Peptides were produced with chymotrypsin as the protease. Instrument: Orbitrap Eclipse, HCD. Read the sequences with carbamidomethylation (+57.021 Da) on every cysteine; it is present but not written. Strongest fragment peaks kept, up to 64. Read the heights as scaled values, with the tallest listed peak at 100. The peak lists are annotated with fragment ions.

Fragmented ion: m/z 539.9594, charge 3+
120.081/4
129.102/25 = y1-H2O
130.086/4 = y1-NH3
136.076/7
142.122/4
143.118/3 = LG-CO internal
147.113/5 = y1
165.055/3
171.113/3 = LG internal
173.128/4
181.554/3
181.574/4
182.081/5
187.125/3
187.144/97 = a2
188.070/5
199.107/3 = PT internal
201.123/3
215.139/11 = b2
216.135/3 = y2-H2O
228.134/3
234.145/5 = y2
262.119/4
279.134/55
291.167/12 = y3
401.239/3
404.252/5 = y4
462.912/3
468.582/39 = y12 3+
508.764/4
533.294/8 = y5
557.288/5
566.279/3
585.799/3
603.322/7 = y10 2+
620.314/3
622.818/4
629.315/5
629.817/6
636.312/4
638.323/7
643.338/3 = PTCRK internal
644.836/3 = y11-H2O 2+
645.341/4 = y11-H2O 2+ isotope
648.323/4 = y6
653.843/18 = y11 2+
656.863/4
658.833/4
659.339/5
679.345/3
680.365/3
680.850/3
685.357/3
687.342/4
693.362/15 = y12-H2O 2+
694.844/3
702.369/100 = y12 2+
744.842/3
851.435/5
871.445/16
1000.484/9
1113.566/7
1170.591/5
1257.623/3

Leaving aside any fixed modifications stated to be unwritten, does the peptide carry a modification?
No, nothing to report.

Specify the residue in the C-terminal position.
K (lysine).

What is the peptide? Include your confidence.
TIPTCRKLDELGSK, 0.99